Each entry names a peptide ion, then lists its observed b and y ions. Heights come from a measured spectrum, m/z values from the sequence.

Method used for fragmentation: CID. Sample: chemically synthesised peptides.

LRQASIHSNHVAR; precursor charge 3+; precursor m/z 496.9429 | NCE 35
> 175.119,202 y1
> 199.629,24 b3++
> 235.148,36 b4++
> 241.645,36 y4++
> 246.156,143 y2
> 270.192,71 b2
> 298.667,24 y5++
> 335.206,48 b6++
> 342.183,214 y6++
> 345.224,190 y3
> 398.251,48 b3
> 403.735,547 b7++
> 410.712,738 y7++
> 447.251,452 b8++
> 467.254,119 y8++
> 469.288,321 b4
> 482.283,880 y4
> 504.273,48 b9++
> 510.770,36 y9++
> 546.289,83 y10++
> 556.320,155 b5
> 572.802,285 b10++
> 596.326,547 y5
> 610.318,119 y11++
> 622.336,190 b11++
> 657.855,333 b12++
> 669.404,892 b6
> 683.358,999 y6
> 688.369,95 y12++
> 806.463,143 b7
> 820.417,107 y7
> 893.495,24 b8
> 933.501,12 y8
> 1007.538,12 b9

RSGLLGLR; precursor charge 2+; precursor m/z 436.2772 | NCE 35
> 175.119,653 y1
> 229.658,77 y4++
> 244.140,77 b2
> 288.203,77 y2
> 292.679,38 b6++
> 301.162,38 b3
> 345.224,115 y3
> 349.221,77 b7++
> 358.227,115 y7++
> 414.246,384 b4
> 458.309,115 y4
> 527.330,461 b5
> 571.393,115 y5
> 584.352,653 b6
> 628.414,384 y6
> 697.436,999 b7
> 715.446,730 y7

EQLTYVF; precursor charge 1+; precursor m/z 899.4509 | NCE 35
> 472.240,40 b4
> 529.266,30 y4
> 635.304,260 b5
> 642.350,50 y5
> 734.372,999 b6

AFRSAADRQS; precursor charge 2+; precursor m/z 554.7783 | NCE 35
> 219.113,30 b2
> 234.108,20 y2
> 360.177,10 b7++
> 375.214,160 b3
> 390.210,769 y3
> 438.228,759 b8++
> 445.726,70 y8++
> 462.246,50 b4
> 502.257,450 b9++
> 505.237,80 y4
> 519.260,40 y9++
> 533.283,90 b5
> 576.274,110 y5
> 604.320,110 b6
> 647.311,170 y6
> 719.347,999 b7
> 734.343,390 y7
> 875.448,30 b8